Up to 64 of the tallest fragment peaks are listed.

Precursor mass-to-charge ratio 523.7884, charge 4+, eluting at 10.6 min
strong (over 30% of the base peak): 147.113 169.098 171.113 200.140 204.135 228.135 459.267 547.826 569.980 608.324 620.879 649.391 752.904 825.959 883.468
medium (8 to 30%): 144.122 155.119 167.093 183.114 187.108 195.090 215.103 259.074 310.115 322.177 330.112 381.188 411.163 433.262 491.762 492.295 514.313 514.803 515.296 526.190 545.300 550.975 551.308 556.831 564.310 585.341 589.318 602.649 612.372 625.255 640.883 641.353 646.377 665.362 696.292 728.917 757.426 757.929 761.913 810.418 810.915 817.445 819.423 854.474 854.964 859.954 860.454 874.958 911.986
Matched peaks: 147.113 -> y1, 514.313 -> y8++, 649.391 -> y10++, 433.262 -> y10+++, 757.426 -> y12++, 825.959 -> y13++, 550.975 -> y13+++, 854.474 -> y14++, 569.980 -> y14+++, 911.986 -> y15++, 608.324 -> y15+++, 641.353 -> y16+++, 171.113 -> b2, 640.883 -> y10-NH3++, 817.445 -> y13-NH3++, 310.115 -> internal-DGH, 411.163 -> internal-DGHT, 551.308 -> y13+++ isotope, 757.929 -> y12++ isotope
Top hit: VAVDGHTDNRPIRSELK[Carbamidomethyl]K (prob. 15%); or VAVDGH[Carbamidomethyl]TDNRPIRSELKK (prob. 5%); or VAVDGHTDNRPIRSELKK[Carbamidomethyl] (prob. 5%); or VAVDGHTDNRPIRSE[Carbamidomethyl]LKK (prob. 5%); or something else (prob. 70%)
Positional isomers that this scan does not fully resolve.
Measured neutral mass: 2091.124 Da

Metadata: Sampled organism(s): Nitrospira moscoviensis. The sample was digested using trypsin. The experiment used Q Exactive as its mass spectrometer.